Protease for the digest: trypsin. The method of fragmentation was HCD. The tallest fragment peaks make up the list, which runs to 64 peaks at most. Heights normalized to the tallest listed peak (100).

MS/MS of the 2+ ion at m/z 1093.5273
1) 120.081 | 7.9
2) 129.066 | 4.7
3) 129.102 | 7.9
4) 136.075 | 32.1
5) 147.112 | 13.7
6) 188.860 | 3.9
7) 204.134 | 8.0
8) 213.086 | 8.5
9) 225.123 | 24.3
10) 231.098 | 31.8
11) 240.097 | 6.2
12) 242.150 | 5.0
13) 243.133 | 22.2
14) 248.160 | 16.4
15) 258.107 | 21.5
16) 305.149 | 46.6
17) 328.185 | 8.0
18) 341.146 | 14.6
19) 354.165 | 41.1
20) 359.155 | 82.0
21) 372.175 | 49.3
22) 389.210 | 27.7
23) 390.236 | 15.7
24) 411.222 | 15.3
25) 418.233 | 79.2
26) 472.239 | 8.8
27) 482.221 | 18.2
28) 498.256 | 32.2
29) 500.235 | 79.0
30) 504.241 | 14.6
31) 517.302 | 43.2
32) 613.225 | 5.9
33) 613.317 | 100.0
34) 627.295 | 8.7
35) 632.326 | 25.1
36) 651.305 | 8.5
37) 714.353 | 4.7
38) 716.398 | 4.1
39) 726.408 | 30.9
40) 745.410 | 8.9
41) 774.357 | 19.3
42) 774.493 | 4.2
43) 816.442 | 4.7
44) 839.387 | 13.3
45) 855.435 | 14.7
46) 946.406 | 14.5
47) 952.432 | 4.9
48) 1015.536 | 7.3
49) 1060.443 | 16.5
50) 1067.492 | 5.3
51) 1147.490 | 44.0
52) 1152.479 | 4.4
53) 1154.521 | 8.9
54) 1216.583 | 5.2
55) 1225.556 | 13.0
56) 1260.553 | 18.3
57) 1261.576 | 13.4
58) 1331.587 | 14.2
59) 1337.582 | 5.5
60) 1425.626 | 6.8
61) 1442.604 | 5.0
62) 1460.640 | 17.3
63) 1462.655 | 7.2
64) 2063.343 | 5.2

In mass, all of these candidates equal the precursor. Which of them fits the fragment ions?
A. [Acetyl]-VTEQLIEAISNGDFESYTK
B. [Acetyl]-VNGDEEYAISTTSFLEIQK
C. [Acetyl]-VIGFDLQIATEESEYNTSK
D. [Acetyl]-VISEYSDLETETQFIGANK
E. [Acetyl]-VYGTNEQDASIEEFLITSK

Answer: A
For the b and y ions, the match counts are 18 for A, 2 for B, 1 for C, 2 for D and 2 for E.

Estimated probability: 99%
What each peak is:
ion	m/z
Imm-F	120.08
y_1-H2O	129.10
Imm-Y	136.08
y_1	147.11
internal TE-H2O	213.09
b_2-H2O	225.12
internal TE	231.10
internal EQ-H2O	240.10
internal QL	242.15
b_2	243.13
y_2	248.16
internal EQ	258.11
internal TEQ-H2O	341.15
b_3-H2O	354.17
internal TEQ	359.16
b_3	372.18
y_3	411.22
a_4	472.24
b_4-H2O	482.22
y_4	498.26
b_4	500.24
b_5	613.32
y_5	627.30
b_6	726.41
y_6	774.36
b_7	855.44
y_8	946.41
y_9	1060.44
y_10	1147.49
y_11	1260.55
y_12	1331.59
y_13	1460.64